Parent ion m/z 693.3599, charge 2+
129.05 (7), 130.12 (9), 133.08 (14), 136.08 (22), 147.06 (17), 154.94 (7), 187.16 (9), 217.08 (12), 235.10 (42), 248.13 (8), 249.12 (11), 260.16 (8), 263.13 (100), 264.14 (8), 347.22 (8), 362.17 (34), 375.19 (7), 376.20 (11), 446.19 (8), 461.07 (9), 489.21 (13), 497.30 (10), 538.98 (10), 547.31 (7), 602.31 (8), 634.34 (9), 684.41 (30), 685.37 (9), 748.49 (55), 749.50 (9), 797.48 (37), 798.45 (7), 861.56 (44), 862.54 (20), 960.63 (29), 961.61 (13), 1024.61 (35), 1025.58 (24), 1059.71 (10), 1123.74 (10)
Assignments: 129.05 [y1-H2O] | 130.12 [y1-NH3] | 136.08 [imm. Y] | 147.06 [y1] | 235.10 [a2] | 260.16 [y2] | 263.13 [b2] | 362.17 [b3] | 375.19 [y6++] | 497.30 [a4] | 634.34 [y5] | 684.41 [precursor-H2O++] | 748.49 [y6] | 749.50 [y6 iso1] | 861.56 [y7] | 862.54 [y7 iso1] | 1024.61 [y8] | 1025.58 [y8 iso1] | 1123.74 [y9]
Candidates:
1. FDVYINNM[+15.9949]LIK (prob. 99%)
Molecular formula: C64H100N14O18S | Error: -0.6 ppm | Share of listed intensity explained: 67% | Bonds covered: 7 of 10 | Protein's organism: Ruminiclostridium cellulolyticum | Precursor neutral mass: 1384.705 Da

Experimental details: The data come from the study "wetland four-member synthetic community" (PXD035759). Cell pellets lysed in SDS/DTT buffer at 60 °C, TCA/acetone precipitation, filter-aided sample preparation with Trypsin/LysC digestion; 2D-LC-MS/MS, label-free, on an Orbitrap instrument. Conditions of this sample: organism: Ruminiclostridium cellulolyticum + Desulfovibrio vulgaris + Methanospirillum hungatei + Methanosaeta concilii; strain: H10 + Hildenborough + JF-1 + GP6; material: cells (quad-culture cell pellet); medium: modified VM medium with 10 g/L cellulose. Enzyme: trypsin. Tandem mass spectra were obtained on LTQ Orbitrap Elite by means of HCD fragmentation. The fragment scans are low resolution (about ±0.5 m/z).